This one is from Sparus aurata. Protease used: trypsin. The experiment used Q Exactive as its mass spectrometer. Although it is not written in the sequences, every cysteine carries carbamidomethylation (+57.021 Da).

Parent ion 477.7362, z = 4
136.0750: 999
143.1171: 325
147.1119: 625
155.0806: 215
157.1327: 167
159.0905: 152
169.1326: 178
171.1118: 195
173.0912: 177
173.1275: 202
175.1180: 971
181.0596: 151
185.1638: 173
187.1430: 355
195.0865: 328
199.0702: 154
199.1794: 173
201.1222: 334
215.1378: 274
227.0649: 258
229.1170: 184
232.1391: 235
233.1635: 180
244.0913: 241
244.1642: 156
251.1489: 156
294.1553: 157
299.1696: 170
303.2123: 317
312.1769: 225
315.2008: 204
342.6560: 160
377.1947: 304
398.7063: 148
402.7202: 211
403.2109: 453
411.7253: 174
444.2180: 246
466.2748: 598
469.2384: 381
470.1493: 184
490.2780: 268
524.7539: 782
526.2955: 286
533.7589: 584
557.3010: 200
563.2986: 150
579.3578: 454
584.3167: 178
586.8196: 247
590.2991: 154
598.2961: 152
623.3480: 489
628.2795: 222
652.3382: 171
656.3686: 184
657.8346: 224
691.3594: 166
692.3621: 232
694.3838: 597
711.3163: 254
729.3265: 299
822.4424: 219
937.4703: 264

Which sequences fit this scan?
{"VGHGYNTLEDQDLYKR": "99%"}

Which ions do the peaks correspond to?
- 136.0750: imm(Y)
- 175.1180: y1
- 187.1430: int. TL-CO
- 195.0865: int. GH
- 201.1222: int. DL-CO
- 215.1378: int. TL
- 229.1170: int. DL
- 244.0913: int. DQ
- 294.1553: b3
- 303.2123: y2
- 402.7202: y6-H2O²⁺
- 403.2109: y6-NH3²⁺
- 411.7253: y6²⁺
- 466.2748: y3
- 469.2384: y7²⁺
- 524.7539: y8-H2O²⁺
- 533.7589: y8²⁺
- 579.3578: y4
- 590.2991: y9²⁺
- 628.2795: b6
- 694.3838: y5
- 711.3163: b7-H2O
- 729.3265: b7
- 822.4424: y6
- 937.4703: y7
Looks chimeric with: GIQVLPDGR, 2+, precursor 477.77. Ions: b2 171.1118, y2 232.1391, b3 299.1696, y4 444.2180, y5 557.3010, y6 656.3686